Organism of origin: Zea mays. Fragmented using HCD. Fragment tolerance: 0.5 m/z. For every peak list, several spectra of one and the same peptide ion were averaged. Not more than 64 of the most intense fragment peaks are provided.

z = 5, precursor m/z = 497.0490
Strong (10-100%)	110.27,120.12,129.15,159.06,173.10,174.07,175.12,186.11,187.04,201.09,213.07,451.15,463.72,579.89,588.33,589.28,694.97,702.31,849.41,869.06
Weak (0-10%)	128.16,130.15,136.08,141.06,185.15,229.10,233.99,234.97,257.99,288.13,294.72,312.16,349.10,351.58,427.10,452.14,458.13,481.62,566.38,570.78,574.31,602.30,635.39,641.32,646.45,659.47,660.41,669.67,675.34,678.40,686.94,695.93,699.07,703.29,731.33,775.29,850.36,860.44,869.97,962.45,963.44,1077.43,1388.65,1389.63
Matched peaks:
175.12: y1 +R
451.15: y3 +YL
588.33: y4 +H
294.72: y4++
702.31: y5 +N
351.58: y5++
849.41: y6 +F
962.45: y7 +L
1077.43: y8 +D
646.45: y10++ +DV
1388.65: y11 +P
694.97: y11++
463.72: y11+++
675.34: y17+++
699.07: y18+++ +A
201.09: b2 +SL
159.06: b3++ +D
458.13: b5 +AA
860.44: y14-H2O++
173.10: a2
579.89: y14+++ or y9-H2O++
120.12: immonium F
136.08: immonium Y
452.14: y3 isotope
703.29: y5 isotope
850.36: y6 isotope
963.44: y7 isotope
1389.63: y11 isotope
Best candidate: SLDAATGKPN[Deamidated]HPDVDLFNHYLR, probability 0.95
Formula: C110H165N31O35
Theoretical neutral mass: 2480.2084 Da
Matched intensity: 55%
Cleavages seen: 13 of 21